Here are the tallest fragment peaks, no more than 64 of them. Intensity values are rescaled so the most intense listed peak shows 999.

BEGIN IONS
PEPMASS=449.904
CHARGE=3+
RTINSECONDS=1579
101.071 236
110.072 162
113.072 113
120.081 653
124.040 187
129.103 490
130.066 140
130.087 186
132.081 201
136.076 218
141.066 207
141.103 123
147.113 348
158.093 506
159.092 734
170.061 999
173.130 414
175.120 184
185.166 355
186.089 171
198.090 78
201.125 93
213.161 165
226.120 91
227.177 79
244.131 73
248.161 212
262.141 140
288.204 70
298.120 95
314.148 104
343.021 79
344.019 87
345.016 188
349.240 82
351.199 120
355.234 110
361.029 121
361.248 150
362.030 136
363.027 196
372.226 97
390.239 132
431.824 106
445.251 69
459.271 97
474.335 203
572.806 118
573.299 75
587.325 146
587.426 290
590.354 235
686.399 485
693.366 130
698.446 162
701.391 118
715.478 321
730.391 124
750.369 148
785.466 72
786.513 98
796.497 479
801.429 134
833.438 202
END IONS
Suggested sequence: WQSLDQSIKDK
Certainty: 0.99
Modified residues: none; Molecular formula: C59H94N16O20; Calculated mass: 1346.6830 Da; Intensity explained: 24%; Bonds covered: 5 of 10; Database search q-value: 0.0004; Residues whose order the peaks leave open: W1-L4, D5-Q6, S7-I8
Fragment assignments:
ion	m/z
immonium W	159.092
y_1-H2O	129.103
y_1	147.113
immonium Q	101.071
y_5	590.354
y_7	833.438
y_1-NH3	130.087
y_2	262.141
y_3	390.239
y_6-NH3 2+	351.199
y_6-NH3	701.391
y_3-H2O	372.226
b_2-NH3	298.120
y_2-H2O	244.131

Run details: organism=Saccharomyces cerevisiae. Experimental condition: material: mitochondria; genotype: fmp40 deletion; method: Orbitrap Exploris 480, DDA positive mode. The enzyme used for digestion was trypsin. The technique used to fragment the peptides was HCD.